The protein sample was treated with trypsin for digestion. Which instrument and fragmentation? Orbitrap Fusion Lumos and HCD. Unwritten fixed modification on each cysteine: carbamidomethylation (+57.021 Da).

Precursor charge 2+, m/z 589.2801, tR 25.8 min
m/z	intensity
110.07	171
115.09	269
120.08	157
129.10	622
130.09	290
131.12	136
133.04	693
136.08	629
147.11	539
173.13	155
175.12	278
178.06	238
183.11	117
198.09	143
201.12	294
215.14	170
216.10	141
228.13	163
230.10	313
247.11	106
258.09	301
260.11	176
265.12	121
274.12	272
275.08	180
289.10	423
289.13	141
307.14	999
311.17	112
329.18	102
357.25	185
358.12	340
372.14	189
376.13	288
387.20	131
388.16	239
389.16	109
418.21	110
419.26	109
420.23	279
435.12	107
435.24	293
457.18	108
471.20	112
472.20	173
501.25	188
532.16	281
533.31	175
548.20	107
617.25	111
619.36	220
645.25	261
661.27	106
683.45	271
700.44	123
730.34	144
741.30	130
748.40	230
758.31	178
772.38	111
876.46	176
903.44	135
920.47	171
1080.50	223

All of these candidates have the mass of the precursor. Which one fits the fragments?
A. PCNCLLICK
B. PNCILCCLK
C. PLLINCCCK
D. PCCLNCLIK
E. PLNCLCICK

A = PCNCLLICK.

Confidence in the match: 0.99
Fragment assignments:
129.10 → y1-H2O
130.09 → y1-NH3
133.04 → imm(C(cam))
147.11 → y1
230.10 → a2
258.09 → b2
289.13 → y2-H2O
307.14 → y2
372.14 → b3
387.20 → internal CLL
388.16 → internal NCL
420.23 → y3
501.25 → internal NCLL
532.16 → b4
533.31 → y4
548.20 → internal CNCL
617.25 → a5
645.25 → b5
741.30 → b6-NH3
903.44 → y7-NH3
920.47 → y7
1080.50 → y8